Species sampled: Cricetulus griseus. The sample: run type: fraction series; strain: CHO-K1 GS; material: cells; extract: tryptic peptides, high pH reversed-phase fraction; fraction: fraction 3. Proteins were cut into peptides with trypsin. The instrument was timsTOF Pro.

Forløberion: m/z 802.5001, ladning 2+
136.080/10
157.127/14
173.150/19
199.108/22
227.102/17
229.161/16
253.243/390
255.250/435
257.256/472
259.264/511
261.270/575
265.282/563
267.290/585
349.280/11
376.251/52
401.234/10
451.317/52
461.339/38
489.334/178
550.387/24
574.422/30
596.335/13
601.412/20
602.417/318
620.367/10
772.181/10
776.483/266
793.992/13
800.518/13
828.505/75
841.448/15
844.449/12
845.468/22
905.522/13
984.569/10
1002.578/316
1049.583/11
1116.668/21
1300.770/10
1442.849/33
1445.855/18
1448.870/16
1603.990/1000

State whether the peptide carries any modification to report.
Yes, as follows: a TMTpro tag on the N-terminus and a TMTpro tag on K9.

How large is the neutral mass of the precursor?
1602.986 Da, obtained as 2 × (m/z − 1.00728).

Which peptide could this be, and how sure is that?
(+304.21)-ALIPEPEVK(+304.21) (high)

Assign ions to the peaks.
376.251 b1
451.317 y1
461.339 a2
489.334 b2
550.387 y2
574.422 a3
602.417 b3
776.483 y4
793.992 precursor-NH3++
800.518 a5
828.505 b5
905.522 y5
984.569 y6-H2O
1002.578 y6
1603.990 precursor

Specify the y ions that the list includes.
y1, y2, y4, y5 and y6.